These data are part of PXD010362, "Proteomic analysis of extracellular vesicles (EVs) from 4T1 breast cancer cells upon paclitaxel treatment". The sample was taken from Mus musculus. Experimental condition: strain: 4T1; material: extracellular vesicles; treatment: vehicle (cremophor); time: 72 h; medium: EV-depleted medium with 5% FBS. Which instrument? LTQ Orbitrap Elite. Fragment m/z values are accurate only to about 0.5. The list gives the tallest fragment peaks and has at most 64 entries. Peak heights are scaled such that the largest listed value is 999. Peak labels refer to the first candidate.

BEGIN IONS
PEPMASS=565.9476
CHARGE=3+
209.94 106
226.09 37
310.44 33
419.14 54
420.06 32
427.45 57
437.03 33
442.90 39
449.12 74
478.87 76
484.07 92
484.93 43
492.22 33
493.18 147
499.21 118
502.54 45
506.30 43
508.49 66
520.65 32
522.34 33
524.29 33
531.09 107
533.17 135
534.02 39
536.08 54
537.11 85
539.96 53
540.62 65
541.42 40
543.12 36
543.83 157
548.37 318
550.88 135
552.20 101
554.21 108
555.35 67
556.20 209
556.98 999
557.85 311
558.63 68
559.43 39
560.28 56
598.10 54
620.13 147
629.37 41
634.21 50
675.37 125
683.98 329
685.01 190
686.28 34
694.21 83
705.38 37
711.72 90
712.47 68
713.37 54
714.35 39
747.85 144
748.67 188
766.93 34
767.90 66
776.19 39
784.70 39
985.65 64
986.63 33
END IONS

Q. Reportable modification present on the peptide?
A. The answer is yes: carbamidomethylation on C9.

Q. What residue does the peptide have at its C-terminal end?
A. K, that is, lysine.

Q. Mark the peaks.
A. 552.20: y4; 620.13: y9^2; 683.98: y10^2; 747.85: y11^2; 499.21: y11^3; 537.11: y12^3; 493.18: b8^2 or y11-18^3; 694.21: b11^2 or y5-18

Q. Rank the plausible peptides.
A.
- SNKQRQEIC(cam)QNYK | 0.99

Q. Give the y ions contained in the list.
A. y4, y9, y10, y11 and y12.